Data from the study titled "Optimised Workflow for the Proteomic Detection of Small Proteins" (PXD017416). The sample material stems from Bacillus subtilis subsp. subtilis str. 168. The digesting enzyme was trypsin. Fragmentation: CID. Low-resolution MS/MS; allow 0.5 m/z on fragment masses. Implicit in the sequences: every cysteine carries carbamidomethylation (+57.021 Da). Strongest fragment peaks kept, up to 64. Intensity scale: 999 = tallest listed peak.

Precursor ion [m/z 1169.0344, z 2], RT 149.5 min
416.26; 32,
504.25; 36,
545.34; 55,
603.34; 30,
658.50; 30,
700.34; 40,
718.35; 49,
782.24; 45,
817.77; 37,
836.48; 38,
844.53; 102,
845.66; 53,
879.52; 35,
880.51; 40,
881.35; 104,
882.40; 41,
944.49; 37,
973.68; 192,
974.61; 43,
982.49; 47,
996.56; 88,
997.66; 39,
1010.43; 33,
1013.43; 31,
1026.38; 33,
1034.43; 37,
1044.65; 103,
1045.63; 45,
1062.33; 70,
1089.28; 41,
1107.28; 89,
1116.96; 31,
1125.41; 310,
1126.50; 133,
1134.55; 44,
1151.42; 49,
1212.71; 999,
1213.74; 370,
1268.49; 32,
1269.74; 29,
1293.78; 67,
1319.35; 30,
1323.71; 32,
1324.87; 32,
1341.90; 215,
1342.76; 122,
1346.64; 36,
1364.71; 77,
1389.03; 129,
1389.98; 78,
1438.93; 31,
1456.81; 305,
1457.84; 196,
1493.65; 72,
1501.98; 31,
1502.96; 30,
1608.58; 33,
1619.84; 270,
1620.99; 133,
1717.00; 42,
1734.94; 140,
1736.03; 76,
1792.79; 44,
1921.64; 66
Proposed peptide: VDCDLDYDEPAAEWLEGVLK - 99%
Mods: only the fixed ones | Formula: C103H153N23O37S | Calculated monoisotopic mass: 2336.0518 Da | Explained intensity: 80% | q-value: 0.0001 | Species: Bacillus subtilis | Observed mass: 2336.054 Da | Stretches of unproven order: V1-D2, C3-L5, P10-A11, G17-K20
Annotated peaks:
- y4, 416.26
- y5, 545.34
- y6, 658.50
- y7, 844.53
- y8, 973.68
- y9, 1044.65
- y11, 1212.71
- y12, 1341.90
- y13, 1456.81
- y14, 1619.84
- y15, 1734.94
- y18++, 1062.33
- b5, 603.34
- b6, 718.35
- b7, 881.35
- b8, 996.56
- b9, 1125.41
- b12, 1364.71
- b13, 1493.65
- b15, 1792.79
- y12-H2O, 1323.71
- y13-H2O, 1438.93
- y15-H2O, 1717.00
- b6-H2O, 700.34
- b9-H2O, 1107.28
- b12-H2O, 1346.64
- y7 isotope, 845.66
- b7 isotope, 882.40
- y8 isotope, 974.61
- b8 isotope, 997.66
- y9 isotope, 1045.63
- b9 isotope, 1126.50
- y11 isotope, 1213.74
- y12 isotope, 1342.76
- y13 isotope, 1457.84
- y14 isotope, 1620.99
- y15 isotope, 1736.03